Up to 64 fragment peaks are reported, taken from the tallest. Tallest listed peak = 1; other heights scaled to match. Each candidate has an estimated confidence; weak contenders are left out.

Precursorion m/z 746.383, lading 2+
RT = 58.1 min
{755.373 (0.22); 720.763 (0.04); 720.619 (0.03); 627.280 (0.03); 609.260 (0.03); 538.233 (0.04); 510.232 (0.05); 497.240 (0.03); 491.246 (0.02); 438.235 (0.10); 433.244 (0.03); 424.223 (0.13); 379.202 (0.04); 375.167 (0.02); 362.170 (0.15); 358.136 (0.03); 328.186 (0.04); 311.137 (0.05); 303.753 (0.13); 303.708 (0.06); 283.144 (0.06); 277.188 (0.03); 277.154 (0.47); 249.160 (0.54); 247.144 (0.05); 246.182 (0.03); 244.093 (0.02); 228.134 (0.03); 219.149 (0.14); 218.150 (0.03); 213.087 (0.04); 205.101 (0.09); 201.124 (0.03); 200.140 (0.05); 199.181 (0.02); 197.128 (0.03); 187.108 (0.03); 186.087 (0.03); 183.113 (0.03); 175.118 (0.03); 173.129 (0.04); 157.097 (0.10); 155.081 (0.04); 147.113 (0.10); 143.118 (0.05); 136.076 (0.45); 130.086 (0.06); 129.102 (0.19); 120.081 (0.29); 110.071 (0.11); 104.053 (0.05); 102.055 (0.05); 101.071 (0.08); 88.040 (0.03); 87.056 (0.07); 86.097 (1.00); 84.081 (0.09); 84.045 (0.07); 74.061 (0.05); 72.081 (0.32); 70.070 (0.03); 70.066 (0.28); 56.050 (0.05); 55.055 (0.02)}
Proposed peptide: LYFVDVPGYGYAK (firm)
Molecular formula: C74H102N14O19 | Matched intensity: 75% | Bonds covered: 6 of 12 | Protein: Probable GTP-binding protein EngB (engB, A0ABN9YQ05) | Neutral mass: 1490.751 Da | Residues whose order the peaks leave open: L1-Y2, V4-V6, P7-Y9, G10-Y11
Fragment assignments:
{755.373 (0.22) y7; 720.763 (0.04) none; 720.619 (0.03) none; 627.280 (0.03) none; 609.260 (0.03) none; 538.233 (0.04) PGYGY internal; 510.232 (0.05) none; 497.240 (0.03) none; 491.246 (0.02) none; 438.235 (0.10) y4; 433.244 (0.03) none; 424.223 (0.13) b3; 379.202 (0.04) none; 375.167 (0.02) PGYG internal; 362.170 (0.15) FVD internal; 358.136 (0.03) none; 328.186 (0.04) none; 311.137 (0.05) YF internal; 303.753 (0.13) none; 303.708 (0.06) none; 283.144 (0.06) YF-CO internal; 277.188 (0.03) none; 277.154 (0.47) b2; 249.160 (0.54) a2; 247.144 (0.05) FV internal; 246.182 (0.03) none; 244.093 (0.02) none; 228.134 (0.03) none; 219.149 (0.14) FV-CO internal; 218.150 (0.03) y2; 213.087 (0.04) none; 205.101 (0.09) none; 201.124 (0.03) y2-NH3; 200.140 (0.05) y2-H2O; 199.181 (0.02) none; 197.128 (0.03) VP internal; 187.108 (0.03) none; 186.087 (0.03) none; 183.113 (0.03) none; 175.118 (0.03) none; 173.129 (0.04) none; 157.097 (0.10) none; 155.081 (0.04) PG internal; 147.113 (0.10) y1; 143.118 (0.05) none; 136.076 (0.45) Imm-Y; 130.086 (0.06) y1-NH3; 129.102 (0.19) y1-H2O; 120.081 (0.29) Imm-F; 110.071 (0.11) none; 104.053 (0.05) none; 102.055 (0.05) none; 101.071 (0.08) none; 88.040 (0.03) Imm-D; 87.056 (0.07) none; 86.097 (1.00) Imm-L/I; 84.081 (0.09) Imm-K-NH3; 84.045 (0.07) none; 74.061 (0.05) none; 72.081 (0.32) Imm-V; 70.070 (0.03) none; 70.066 (0.28) Imm-P; 56.050 (0.05) none; 55.055 (0.02) none}

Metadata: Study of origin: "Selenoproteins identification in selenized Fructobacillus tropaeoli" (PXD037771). Origin (species): Fructobacillus tropaeoli. The sample was digested using trypsin. Peptides were fragmented with HCD and the spectra were recorded on Q Exactive HF.